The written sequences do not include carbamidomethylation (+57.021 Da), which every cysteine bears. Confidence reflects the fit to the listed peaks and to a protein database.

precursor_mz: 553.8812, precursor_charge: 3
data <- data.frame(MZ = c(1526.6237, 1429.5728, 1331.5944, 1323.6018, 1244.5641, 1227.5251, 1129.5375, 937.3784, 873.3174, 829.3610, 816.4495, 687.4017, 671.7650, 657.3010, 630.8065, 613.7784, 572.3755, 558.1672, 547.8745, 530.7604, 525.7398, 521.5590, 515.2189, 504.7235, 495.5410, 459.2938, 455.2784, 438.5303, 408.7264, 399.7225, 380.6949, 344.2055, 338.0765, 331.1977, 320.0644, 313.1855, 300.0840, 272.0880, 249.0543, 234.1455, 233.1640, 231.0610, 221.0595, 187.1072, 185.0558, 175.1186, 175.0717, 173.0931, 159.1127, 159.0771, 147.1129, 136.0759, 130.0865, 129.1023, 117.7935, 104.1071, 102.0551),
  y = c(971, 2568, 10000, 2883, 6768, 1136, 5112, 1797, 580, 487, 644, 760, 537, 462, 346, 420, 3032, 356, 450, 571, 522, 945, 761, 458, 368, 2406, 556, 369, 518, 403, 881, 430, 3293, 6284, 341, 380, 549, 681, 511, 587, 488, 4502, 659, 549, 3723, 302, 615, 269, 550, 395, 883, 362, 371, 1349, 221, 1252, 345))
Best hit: DDSDS(+79.97)DEEDIKPSK
Conf.: 0.60
Could also be: DDS(+79.97)DSDEEDIKPSK (0.35)
Too few site-determining ions to place the modification firmly.
Fragment ions for the first candidate: y1 +K (147.1129) | y2 +S (234.1455) | y3 +P (331.1977) | y4 +K (459.2938) | y5 +I (572.3755) | y6 +D (687.4017) | y6++ (344.2055) | y7 +E (816.4495) | y7++ (408.7264) | y9++ +DE (530.7604) | y10 +S(+79.97) (1227.5251) | y11++ +D (671.7650) | y12 +S (1429.5728) | b2 +DD (231.0610) | y1-H2O (129.1023) | y1-NH3 (130.0865) | y3-H2O (313.1855) | y7-H2O++ (399.7225) | y10-H3PO4 (1129.5375) | y11-H3PO4 (1244.5641) | y12-H3PO4 (1331.5944) | b3-H2O (300.0840) | p-H2O+++ (547.8745) | Imm-E (102.0551)

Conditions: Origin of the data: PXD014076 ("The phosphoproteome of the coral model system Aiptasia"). The sample was prepared from Exaiptasia diaphana. The sample: material: whole anemones; extract: TiO2 phosphopeptide enrichment after high pH fractionation. The enzyme used for digestion was trypsin. Charge deconvolution was applied to those fragments whose charge was readable.